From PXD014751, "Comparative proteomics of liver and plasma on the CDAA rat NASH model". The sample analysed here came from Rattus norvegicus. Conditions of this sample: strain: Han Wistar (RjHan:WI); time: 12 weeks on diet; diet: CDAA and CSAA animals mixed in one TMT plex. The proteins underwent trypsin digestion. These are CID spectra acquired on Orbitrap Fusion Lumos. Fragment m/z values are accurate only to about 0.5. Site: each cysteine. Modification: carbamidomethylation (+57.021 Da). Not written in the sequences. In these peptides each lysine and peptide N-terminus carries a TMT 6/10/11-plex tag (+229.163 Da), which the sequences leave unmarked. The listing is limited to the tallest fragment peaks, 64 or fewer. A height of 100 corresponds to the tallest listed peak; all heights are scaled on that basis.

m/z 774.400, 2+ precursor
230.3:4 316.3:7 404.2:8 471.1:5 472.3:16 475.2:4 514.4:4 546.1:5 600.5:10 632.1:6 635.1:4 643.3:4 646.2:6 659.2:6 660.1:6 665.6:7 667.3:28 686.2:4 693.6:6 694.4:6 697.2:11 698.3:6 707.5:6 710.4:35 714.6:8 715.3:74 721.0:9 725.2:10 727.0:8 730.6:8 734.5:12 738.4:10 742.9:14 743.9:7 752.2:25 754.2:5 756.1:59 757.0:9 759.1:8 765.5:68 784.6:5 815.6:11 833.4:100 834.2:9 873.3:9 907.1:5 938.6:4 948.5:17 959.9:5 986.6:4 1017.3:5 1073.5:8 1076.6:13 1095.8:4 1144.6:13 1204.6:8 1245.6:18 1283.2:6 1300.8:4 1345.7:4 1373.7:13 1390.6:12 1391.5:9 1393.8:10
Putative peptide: NQQDGTLSATQR
Estimated probability: 99%
Not ruled out: none
Modified residues: only the fixed ones
Elemental formula: C59[13C]4H107N20[15N]O24
Theoretical neutral mass: 1546.7902 Da
Intensity explained: 47%
Cleavages seen: 10 of 11
From protein: ER membrane protein complex subunit 10 (Emc10, Q6AYH6)
Taxon: Rattus norvegicus
Cleavage: one end was not made by the enzyme
Identified fragments: 316.3 [a(1)], 404.2 [y(3)], 472.3 [b(2)], 475.2 [y(4)], 600.5 [b(3)], 715.3 [b(4)], 765.5 [p-H2O^2], 833.4 [y(8)], 873.3 [b(6)], 948.5 [y(9)], 986.6 [b(7)], 1073.5 [b(8)], 1076.6 [y(10)], 1144.6 [b(9)], 1204.6 [y(11)], 1245.6 [b(10)], 1345.7 [a(11)], 1373.7 [b(11)]